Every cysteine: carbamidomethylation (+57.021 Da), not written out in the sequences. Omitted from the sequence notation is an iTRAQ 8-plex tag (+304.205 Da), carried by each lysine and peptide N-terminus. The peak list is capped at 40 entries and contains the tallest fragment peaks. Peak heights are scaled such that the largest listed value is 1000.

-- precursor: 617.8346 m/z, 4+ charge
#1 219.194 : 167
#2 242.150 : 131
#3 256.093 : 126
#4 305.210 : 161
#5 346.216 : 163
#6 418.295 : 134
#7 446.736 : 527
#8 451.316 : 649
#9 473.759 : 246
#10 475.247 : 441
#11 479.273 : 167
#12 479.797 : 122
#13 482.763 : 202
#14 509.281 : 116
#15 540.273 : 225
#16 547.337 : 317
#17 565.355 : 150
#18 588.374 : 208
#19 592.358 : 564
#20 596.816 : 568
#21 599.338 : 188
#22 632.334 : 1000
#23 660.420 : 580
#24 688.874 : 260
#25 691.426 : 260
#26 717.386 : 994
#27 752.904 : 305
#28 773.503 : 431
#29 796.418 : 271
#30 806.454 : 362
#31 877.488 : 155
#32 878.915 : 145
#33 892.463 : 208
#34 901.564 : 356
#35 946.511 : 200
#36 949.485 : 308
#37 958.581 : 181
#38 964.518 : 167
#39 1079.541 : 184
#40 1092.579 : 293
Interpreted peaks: y1 +K = 451.32, y2 +H = 588.37, y6 = 1079.54, y6 2+ = 540.27, y7 2+ +L = 596.82, y8 2+ +A = 632.33, y9 2+ +I = 688.87, y10 2+ +G = 717.39, y11 2+ +A = 752.90, y12 2+ +S = 796.42, b2 +SS = 479.27, b3 +I = 592.36, b4 +V = 691.43, b5 +D = 806.45, b6 +A = 877.49, b7 +S = 964.52, b9 +AG = 1092.58, b7-H2O = 946.51, int(AGI) = 242.15, intact tag = 305.21
Call: SSIVDASAGIALNDN[Deamidated]FHK
Probability correct: 85%
Other possibilities: SSIVDASAGIALN[Deamidated]DNFHK (5%)
PTMs: deamidation on N15; Chemical formula: C94[13C]14H174N28[15N]2O35; Mass error: -3.0 ppm; Protein: Glyceraldehyde-3-phosphate dehydrogenase (GapC2, Q9M7R3); Residues: 292-309; Species: Phaeodactylum tricornutum; Observed mass: 2467.309 Da; Order not fixed by the main ion series: S1-S2, N13-F16

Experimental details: In terms of species, the sample is from Phaeodactylum tricornutum. Conditions of this sample: material: cells. The sample was digested using trypsin. Source instrument: LTQ Orbitrap Velos.